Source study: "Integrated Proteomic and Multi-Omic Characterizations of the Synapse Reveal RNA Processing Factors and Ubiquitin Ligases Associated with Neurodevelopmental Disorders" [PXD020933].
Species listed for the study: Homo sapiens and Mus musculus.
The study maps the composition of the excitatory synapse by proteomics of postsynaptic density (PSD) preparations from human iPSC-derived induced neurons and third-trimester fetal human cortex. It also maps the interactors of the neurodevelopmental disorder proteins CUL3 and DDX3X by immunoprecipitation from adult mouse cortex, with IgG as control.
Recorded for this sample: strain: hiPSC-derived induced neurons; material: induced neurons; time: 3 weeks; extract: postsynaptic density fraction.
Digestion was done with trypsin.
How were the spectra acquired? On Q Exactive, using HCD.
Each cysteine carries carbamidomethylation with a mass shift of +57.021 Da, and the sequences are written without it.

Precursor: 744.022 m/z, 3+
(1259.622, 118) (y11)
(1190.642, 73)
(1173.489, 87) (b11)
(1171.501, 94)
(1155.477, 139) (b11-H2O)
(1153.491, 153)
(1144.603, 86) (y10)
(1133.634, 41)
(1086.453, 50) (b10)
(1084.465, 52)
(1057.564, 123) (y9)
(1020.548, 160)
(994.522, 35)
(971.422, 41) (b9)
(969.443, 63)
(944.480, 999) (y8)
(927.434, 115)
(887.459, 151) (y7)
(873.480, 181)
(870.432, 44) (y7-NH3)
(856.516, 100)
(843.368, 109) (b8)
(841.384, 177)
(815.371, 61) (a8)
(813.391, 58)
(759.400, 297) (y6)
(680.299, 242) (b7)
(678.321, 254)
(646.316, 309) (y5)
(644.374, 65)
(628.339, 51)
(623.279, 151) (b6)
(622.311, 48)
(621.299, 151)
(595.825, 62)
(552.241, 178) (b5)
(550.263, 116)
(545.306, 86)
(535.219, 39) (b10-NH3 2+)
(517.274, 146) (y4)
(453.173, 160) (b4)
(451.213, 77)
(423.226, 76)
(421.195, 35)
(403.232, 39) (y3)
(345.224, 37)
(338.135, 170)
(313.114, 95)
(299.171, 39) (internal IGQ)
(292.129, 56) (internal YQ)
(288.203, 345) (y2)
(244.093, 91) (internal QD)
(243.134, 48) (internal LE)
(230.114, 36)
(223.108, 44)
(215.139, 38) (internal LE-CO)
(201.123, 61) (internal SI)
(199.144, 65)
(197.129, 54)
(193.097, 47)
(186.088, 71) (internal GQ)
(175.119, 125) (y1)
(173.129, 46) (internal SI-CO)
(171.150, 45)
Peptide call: [Formyl]-HSAEVAGYQDSIGQLENDLR - about even; else HS[Formyl]AEVAGYQDSIGQLENDLR - less likely
Source protein: Alpha-internexin (INA, Q16352); Protein positions: 347-366; Protein's organism: Homo sapiens